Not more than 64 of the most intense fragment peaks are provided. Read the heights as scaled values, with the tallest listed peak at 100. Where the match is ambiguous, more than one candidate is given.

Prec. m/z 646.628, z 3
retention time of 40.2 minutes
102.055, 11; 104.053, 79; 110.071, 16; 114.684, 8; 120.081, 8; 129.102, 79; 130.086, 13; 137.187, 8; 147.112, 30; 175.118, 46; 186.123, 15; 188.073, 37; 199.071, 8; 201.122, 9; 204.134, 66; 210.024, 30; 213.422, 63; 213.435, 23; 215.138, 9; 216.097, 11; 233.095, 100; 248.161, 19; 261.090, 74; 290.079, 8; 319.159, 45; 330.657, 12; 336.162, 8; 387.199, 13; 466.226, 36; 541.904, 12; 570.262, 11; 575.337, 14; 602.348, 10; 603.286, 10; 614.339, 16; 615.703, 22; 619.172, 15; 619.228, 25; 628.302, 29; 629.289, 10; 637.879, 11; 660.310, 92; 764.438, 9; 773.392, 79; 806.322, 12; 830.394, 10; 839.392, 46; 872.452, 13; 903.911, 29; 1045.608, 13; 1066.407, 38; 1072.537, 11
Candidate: MESTEKC[Carbamidomethyl]EAVIGHFN[Deamidated]GK (confidence 0.99)
Molecular formula: C81H128N22O29S2
Intensity explained: 66%
Species: Mus musculus
Ions assigned: a2 233.095; y6 660.310; y1-H2O 129.102; y7 773.392; imm M 104.053; b2 261.090; y2 204.134; y15++ 839.392; y3 319.159; b9 1066.407; y4 466.226; y1 147.112; y16++ 903.911; imm H 110.071; y2-H2O 186.123; y1-NH3 130.086; y8 872.452; y7++ 387.199; y6++ 330.657; y10 1072.537; imm E 102.055; y15-H2O++ 830.394; y5 603.286; imm F 120.081; internal C[Carbamidomethyl]E 290.079

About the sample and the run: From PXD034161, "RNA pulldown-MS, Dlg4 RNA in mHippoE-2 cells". Biological source: Mus musculus. Sample details: strain: mHippoE-2; material: hippocampal cell line lysate; extract: RNA pulldown, streptavidin-agarose, biotin elution. Peptides were produced with trypsin as the protease. These spectra were measured on Q Exactive HF.